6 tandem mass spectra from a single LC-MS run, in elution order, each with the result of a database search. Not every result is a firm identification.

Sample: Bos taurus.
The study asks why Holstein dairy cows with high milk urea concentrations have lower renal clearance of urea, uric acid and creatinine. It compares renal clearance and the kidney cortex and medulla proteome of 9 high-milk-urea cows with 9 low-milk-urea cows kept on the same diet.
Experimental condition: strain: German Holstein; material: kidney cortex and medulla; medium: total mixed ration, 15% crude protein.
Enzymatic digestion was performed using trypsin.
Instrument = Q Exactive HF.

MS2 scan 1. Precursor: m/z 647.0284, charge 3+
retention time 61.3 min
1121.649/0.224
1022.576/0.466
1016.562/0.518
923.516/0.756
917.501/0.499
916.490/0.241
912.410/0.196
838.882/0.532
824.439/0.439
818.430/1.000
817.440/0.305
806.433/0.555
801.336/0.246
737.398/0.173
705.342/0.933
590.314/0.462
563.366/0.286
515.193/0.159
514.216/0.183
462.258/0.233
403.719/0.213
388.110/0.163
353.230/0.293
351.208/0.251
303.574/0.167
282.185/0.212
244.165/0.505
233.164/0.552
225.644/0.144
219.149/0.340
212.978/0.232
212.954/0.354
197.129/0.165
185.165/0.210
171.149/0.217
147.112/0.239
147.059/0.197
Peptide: RPVPLC[+71.0371]SVVVIN[+0.9840]SQLDK
Confidence: 98%
Fragment assignments: 147.11 [y1] | 197.13 [int. PV] | 225.64 [b4²⁺] | 282.19 [b5²⁺] | 353.23 [b3] | 403.72 [b7-H2O²⁺] | 462.26 [b8²⁺] | 563.37 [b5] | 590.31 [y5] | 705.34 [y6] | 737.40 [b6] | 806.43 [b7-H2O] | 818.43 [y7] | 824.44 [b7] | 917.50 [y8] | 923.52 [b8] | 1016.56 [y9] | 1022.58 [b9] | 1121.65 [b10]

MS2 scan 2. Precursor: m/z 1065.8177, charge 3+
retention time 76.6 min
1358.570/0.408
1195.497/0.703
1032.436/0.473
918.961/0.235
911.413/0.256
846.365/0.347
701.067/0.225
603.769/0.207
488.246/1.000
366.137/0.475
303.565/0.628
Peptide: AAPQSHPSPAFSPAFDNLYYWDQDPSER selected as M+2
Confidence: 55%
Fragment assignments: 488.25 [y4] | 846.37 [y7] | 1032.44 [y8] | 1195.50 [y9] | 1358.57 [y10]

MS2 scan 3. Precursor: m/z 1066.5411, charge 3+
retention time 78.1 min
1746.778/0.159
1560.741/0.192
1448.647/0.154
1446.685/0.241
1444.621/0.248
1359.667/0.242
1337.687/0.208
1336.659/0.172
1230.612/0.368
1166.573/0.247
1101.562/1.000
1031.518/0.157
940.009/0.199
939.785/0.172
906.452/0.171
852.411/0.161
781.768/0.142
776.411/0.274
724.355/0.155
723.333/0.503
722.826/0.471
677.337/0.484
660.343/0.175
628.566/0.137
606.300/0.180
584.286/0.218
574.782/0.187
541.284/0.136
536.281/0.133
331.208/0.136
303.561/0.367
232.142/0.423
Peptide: APEEPSIQVNTLGISVNSEEPVEVATC[+71.0371]VGR selected as M+2
Confidence: 90%
Fragment assignments: 232.14 [y2] | 331.21 [y3] | 606.30 [y5] | 677.34 [y6] | 724.36 [b7] | 776.41 [y7] | 852.41 [b8] | 1101.56 [y10] | 1166.57 [b11] | 1230.61 [y11] | 1336.66 [b13] | 1359.67 [y12] | 1446.69 [y13] | 1560.74 [y14]

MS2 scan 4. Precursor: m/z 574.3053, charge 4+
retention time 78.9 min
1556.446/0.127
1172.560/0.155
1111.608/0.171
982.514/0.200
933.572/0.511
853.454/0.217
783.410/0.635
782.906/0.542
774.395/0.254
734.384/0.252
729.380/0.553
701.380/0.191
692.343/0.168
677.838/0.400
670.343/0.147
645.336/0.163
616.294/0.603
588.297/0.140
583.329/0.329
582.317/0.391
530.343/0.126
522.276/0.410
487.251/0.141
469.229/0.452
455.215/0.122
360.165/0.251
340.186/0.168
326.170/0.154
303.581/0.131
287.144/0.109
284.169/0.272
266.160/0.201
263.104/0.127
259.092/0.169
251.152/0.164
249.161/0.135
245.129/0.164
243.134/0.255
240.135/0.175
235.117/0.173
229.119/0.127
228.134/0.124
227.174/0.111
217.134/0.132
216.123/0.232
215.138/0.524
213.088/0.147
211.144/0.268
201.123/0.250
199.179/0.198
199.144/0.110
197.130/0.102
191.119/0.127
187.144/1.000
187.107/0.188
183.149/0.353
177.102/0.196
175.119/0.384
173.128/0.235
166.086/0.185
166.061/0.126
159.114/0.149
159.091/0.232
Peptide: FPLEEIPLDEKEAAQWLHK selected as M+1
Confidence: 99%
Fragment assignments: 159.09 [imm W] | 217.13 [a2] | 245.13 [b2] | 266.16 [y2-H2O] | 284.17 [y2] | 326.17 [int. PLD] | 340.19 [int. PLE] | 455.22 [int. PLDE] | 469.23 [int. PLEE] | 487.25 [b4] | 522.28 [y13³⁺] | 583.33 [y4] | 588.30 [a5] | 616.29 [b5] | 677.84 [y11²⁺] | 701.38 [a6] | 729.38 [b6] | 734.38 [y12²⁺] | 774.40 [y13-NH3²⁺] | 782.91 [y13²⁺] | 783.41 [y13²⁺ 13C] | 853.45 [y7] | 982.51 [y8]

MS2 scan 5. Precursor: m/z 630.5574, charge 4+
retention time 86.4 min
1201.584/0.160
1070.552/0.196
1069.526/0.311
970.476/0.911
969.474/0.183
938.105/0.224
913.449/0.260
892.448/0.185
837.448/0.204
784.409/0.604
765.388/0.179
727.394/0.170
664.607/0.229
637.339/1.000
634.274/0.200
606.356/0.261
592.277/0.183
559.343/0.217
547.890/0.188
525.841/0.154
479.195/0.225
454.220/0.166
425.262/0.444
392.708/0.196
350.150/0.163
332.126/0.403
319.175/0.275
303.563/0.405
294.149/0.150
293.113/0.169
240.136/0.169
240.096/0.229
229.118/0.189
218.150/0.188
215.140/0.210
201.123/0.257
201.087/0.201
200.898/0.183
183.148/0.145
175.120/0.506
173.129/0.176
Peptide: QKDLLEQMMAEMVGEFPDLHR selected as M+2
Confidence: 90%
Fragment assignments: 175.12 [y1] | 201.09 [int. AE] | 201.12 [int. DL-CO] | 229.12 [int. DL] | 240.14 [b2-NH3] | 319.18 [y5²⁺] | 332.13 [int. MAE] | 392.71 [y6²⁺] | 425.26 [y3] | 592.28 [y10-NH3²⁺] | 637.34 [y5] | 727.39 [b6] | 784.41 [y6] | 837.45 [b7-H2O] | 913.45 [y7] | 969.47 [b8-NH3] | 970.48 [y8] | 1069.53 [y9]

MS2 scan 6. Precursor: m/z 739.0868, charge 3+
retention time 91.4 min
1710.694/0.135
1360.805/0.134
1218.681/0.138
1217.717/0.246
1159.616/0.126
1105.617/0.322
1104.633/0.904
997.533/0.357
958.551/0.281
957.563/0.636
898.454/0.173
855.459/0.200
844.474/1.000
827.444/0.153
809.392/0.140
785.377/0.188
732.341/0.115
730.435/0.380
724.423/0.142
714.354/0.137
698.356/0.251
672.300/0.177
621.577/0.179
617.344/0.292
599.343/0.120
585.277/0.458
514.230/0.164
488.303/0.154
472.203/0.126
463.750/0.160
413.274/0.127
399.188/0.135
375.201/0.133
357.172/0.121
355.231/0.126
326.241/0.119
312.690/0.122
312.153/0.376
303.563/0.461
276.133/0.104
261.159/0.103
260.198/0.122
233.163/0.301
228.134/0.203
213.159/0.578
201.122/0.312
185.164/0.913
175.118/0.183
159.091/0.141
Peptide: LVLSPVDMAAIFINLEDLIK selected as M+1
Confidence: 99%
Fragment assignments: 185.16 [a2] | 201.12 [int. LS] | 213.16 [b2] | 228.13 [int. IN] | 233.16 [int. IF-CO] | 260.20 [y2] | 261.16 [int. IF] | 312.15 [int. PVD] | 326.24 [b3] | 375.20 [int. FIN] | 399.19 [int. SPVD] | 413.27 [b4] | 472.20 [int. NLED] | 488.30 [y4] | 514.23 [int. PVDMA] | 599.34 [y5-H2O] | 617.34 [y5] | 724.42 [b7] | 730.44 [y6] | 827.44 [y7-NH3] | 844.47 [y7] | 855.46 [b8] | 957.56 [y8] | 997.53 [b10] | 1104.63 [y9] | 1217.72 [y10]